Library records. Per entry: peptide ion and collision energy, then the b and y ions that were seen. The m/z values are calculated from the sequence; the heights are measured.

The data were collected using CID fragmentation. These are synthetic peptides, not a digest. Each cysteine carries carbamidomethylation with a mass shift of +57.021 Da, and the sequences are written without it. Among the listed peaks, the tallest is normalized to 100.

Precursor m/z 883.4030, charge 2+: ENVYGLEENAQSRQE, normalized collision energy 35
276.119/4 y(2)
343.161/10 b(3)
432.220/23 y(3)
506.225/8 b(4)
519.252/68 y(4)
545.742/38 y(9)++
563.246/4 b(5)
630.794/18 y(11)++
647.311/39 y(5)
676.330/20 b(6)
712.326/50 y(12)++
718.348/33 y(6)
745.847/11 b(13)++
761.860/23 y(13)++
805.373/16 b(7)
809.876/62 b(14)++
818.882/1 y(14)++
832.391/49 y(7)
934.415/14 b(8)
961.433/67 y(8)
1048.458/10 b(9)
1090.476/100 y(9)
1119.495/17 b(10)
1203.560/19 y(10)
1247.554/28 b(11)
1260.582/82 y(11)
1334.586/12 b(12)
1423.645/32 y(12)
1490.687/32 b(13)
1522.713/2 y(13)

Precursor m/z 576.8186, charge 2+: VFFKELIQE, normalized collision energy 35
247.144/34 b(2)
276.119/39 y(2)
389.203/31 y(3)
394.213/9 b(3)
439.263/3 b(7)++
453.750/10 y(7)++
502.287/8 y(4)
503.292/80 b(8)++
522.307/6 b(4)
527.284/10 y(8)++
631.330/10 y(5)
651.350/5 b(5)
759.425/31 y(6)
764.434/51 b(6)
877.518/100 b(7)
906.493/89 y(7)
1005.577/38 b(8)
1053.562/3 y(8)

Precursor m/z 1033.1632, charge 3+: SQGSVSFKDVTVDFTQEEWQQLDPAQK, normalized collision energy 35
443.261/45 y(4)
557.288/1 y(9)++
558.288/19 y(5)
618.317/2 b(12)++
671.372/9 y(6)
675.830/1 b(13)++
686.331/1 y(11)++
750.360/2 y(12)++
799.431/13 y(7)
800.884/8 y(13)++
821.415/2 b(8)
863.918/2 b(16)++
874.418/2 y(14)++
927.489/10 y(8)
928.439/11 b(17)++
931.931/3 y(15)++
936.442/3 b(9)
981.466/5 y(16)++
992.960/10 b(18)++
1081.524/2 y(18)++
1113.569/12 y(9)
1136.558/4 b(11)
1139.037/2 y(19)++
1150.029/8 b(20)++
1214.059/4 b(21)++
1235.627/11 b(12)
1242.611/5 y(10)
1270.601/28 b(22)++
1320.135/13 y(22)++
1328.114/100 b(23)++
1350.654/4 b(13)
1371.654/7 y(11)
1376.641/2 b(24)++
1412.159/6 b(25)++
1413.185/7 y(24)++
1441.696/3 y(25)++
1476.188/16 b(26)++
1497.722/2 b(14)
1499.713/2 y(12)
1598.770/1 b(15)
1600.760/2 y(13)
1726.828/1 b(16)

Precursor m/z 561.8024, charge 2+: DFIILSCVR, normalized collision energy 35
175.119/8 y(1)
261.129/5 y(4)++
263.103/39 b(2)
274.187/9 y(2)
317.671/2 y(5)++
374.213/6 y(6)++
376.187/62 b(3)
430.755/19 y(7)++
434.218/42 y(3)
489.271/74 b(4)
504.289/12 y(8)++
521.250/100 y(4)
602.355/63 b(5)
634.334/95 y(5)
689.387/30 b(6)
747.418/92 y(6)
849.417/6 b(7)
860.502/23 y(7)
948.486/15 b(8)

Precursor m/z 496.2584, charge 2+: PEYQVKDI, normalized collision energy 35
227.103/27 b(2)
247.129/18 y(2)
373.198/2 b(6)++
375.224/18 y(3)
383.211/1 y(6)++
390.166/11 b(3)
430.711/100 b(7)++
474.292/15 y(4)
518.225/13 b(4)
602.351/6 y(5)
617.293/34 b(5)
745.388/17 b(6)
765.414/48 y(6)
860.415/7 b(7)
894.457/9 y(7)

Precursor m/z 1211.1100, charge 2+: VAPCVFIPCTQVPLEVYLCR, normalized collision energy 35
527.265/1 b(5)
611.297/3 y(4)
674.333/5 b(6)
710.365/2 y(5)
787.417/23 b(7)
839.408/1 y(6)
1049.545/21 y(8)
1126.057/40 y(18)++
1145.548/1 b(10)
1148.613/4 y(9)
1273.607/2 b(11)
1276.672/2 y(10)
1372.675/11 b(12)
1377.719/1 y(11)
1537.750/1 y(12)
1634.803/100 y(13)
1747.887/6 y(14)
1810.923/2 b(16)
1894.955/4 y(15)

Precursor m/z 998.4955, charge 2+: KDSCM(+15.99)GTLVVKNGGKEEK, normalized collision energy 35
331.161/1 b(3)
405.198/24 y(3)
491.192/1 b(4)
494.775/2 y(9)++
504.728/13 b(9)++
544.309/2 y(10)++
600.851/3 y(11)++
618.310/2 b(11)++
638.227/2 b(5)
647.336/12 y(6)
651.375/7 y(12)++
675.331/2 b(12)++
679.886/4 y(13)++
695.249/2 b(6)
703.842/4 b(13)++
732.353/6 b(14)++
753.403/8 y(14)++
761.379/24 y(7)
796.296/36 b(7)
833.419/8 y(15)++
860.921/22 b(16)++
889.474/49 y(8)
909.380/87 b(8)
925.443/58 b(17)++
934.448/7 y(17)++
1087.611/100 y(10)
1200.695/2 y(11)
1349.655/28 b(12)
1463.698/4 b(14)
1591.793/79 b(15)
1720.836/10 b(16)